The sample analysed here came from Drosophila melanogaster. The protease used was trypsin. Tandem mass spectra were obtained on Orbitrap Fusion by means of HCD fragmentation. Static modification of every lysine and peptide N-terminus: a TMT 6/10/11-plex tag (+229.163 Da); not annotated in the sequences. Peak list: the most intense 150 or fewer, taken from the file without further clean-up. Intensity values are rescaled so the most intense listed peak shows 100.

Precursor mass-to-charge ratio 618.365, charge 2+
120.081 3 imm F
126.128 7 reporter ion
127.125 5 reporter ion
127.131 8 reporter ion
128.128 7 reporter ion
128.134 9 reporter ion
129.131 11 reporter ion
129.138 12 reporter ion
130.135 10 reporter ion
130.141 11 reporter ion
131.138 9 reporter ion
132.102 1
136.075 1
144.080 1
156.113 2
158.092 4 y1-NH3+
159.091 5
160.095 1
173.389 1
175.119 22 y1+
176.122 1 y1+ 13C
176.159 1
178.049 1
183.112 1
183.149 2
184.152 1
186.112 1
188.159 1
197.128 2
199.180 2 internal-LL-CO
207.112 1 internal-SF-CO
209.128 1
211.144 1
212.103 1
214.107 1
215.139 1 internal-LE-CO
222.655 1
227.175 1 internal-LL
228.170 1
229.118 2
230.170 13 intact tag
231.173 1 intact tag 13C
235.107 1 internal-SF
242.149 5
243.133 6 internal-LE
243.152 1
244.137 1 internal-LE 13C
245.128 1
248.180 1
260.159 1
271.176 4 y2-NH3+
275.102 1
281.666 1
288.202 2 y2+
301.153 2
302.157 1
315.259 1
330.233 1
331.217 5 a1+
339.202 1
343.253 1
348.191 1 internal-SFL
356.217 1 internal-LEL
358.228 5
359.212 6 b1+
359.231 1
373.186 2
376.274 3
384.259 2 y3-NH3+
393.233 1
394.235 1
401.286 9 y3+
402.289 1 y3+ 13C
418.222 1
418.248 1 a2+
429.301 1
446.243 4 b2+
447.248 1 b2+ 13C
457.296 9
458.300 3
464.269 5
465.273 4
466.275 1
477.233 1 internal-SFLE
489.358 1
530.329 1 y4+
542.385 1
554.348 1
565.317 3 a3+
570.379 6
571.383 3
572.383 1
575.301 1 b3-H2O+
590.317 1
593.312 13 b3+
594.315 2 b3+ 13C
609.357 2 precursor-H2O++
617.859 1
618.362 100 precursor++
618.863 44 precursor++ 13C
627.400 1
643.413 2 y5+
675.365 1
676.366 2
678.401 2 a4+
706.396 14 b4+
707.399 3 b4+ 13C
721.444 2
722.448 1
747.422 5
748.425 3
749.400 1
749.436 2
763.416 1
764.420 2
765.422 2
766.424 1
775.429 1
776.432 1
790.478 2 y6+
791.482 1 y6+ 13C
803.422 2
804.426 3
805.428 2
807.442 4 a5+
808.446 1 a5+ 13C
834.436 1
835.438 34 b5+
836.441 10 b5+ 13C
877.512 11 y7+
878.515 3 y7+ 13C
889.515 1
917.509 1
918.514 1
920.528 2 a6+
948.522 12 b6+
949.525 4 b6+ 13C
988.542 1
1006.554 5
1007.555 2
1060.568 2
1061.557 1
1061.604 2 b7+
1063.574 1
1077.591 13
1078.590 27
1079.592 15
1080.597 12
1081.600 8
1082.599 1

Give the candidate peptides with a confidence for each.
ESFLELLR
Certainty: 99%
Next best: n/a